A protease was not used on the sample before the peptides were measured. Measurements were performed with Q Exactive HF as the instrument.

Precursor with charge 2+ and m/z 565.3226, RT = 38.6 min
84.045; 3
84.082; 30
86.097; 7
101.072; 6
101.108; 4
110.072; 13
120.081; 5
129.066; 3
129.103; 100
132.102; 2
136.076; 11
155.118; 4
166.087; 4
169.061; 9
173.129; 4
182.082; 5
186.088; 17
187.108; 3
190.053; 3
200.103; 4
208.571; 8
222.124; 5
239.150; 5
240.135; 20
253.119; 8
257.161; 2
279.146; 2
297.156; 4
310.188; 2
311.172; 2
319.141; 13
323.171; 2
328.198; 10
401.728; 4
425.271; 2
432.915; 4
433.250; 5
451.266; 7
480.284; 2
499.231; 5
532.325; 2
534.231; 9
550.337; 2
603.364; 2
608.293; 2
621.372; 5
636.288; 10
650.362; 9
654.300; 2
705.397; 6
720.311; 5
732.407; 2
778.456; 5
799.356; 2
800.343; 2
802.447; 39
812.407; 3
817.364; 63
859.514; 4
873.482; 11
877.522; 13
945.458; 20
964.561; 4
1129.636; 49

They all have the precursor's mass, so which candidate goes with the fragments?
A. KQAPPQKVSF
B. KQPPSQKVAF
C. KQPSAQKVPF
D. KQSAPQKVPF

Answer: A (KQAPPQKVSF). Matched b and y fragment ions: 13 for A, 5 for B, 4 for C and 4 for D.

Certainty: 0.99
Explained peaks:
prec 1129.636
y7 802.447
Imm-K-NH3 84.082
b2-NH3 240.135
b8 877.522
y8 873.482
b3 328.198
b6 650.362
y2 253.119
internal-PPQK 451.266
Imm-Q 101.072
y6 705.397
b2-H2O 239.150
b7 778.456
Imm-F 120.081
a1 101.108
b8-H2O 859.514
y7²⁺ 401.728
b9 964.561
y1 166.087
internal-QAP 297.156
Imm-Q-NH3 84.045
internal-PPQKV 550.337
y4 480.284
internal-PPQ 323.171
b3-NH3 311.172
b2 257.161
b3-H2O 310.188
Apparently also in the isolation window: GQKPWSQHY [z=2] - y1 182.082, b2 186.088, y2 319.141, y4 534.231, y5 720.311, b7 812.407, y6 817.364, y7 945.458